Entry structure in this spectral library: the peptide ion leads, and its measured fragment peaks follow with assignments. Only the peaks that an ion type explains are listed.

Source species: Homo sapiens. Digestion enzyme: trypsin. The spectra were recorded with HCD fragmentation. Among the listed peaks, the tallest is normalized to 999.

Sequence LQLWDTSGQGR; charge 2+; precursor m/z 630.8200
-----
(159.092, 70) [W immonium]
(175.119, 98) [y1]
(214.155, 65) [a2]
(225.123, 329) [b2-NH3]
(226.124, 43) [b2-NH3 M+1]
(232.140, 65) [y2]
(242.150, 999) [b2]
(272.175, 66) [int LW-CO]
(300.170, 58) [int LW]
(355.233, 146) [b3]
(417.220, 115) [y4]
(504.252, 174) [y5]
(565.273, 42) [y10-H2O 2+]
(605.300, 539) [y6]
(702.314, 87) [y7-H2O]
(720.327, 564) [y7]
(888.400, 50) [y8-H2O]
(889.384, 47) [y8-NH3]
(906.405, 595) [y8]
(1019.490, 623) [y9]
(1130.529, 44) [y10-NH3]
-----
Est. probability: 99%

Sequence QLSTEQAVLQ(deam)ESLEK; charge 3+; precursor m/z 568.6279
-----
(129.103, 54) [y1-H2O]
(147.113, 71) [y1]
(242.150, 67) [b2]
(243.134, 123) [int LQ(deam)]
(258.145, 74) [y2-H2O]
(276.156, 148) [y2]
(389.238, 64) [y3]
(413.201, 92) [b4-NH3]
(476.273, 129) [y4]
(541.258, 87) [b5-H2O]
(559.269, 110) [b5]
(605.317, 135) [y5]
(669.323, 81) [b6-H2O]
(687.327, 255) [b6]
(734.359, 571) [y6]
(740.358, 133) [b7-H2O]
(741.342, 129) [b7-NH3]
(758.370, 111) [b7]
(847.442, 999) [y7]
-----
Est. probability: 99%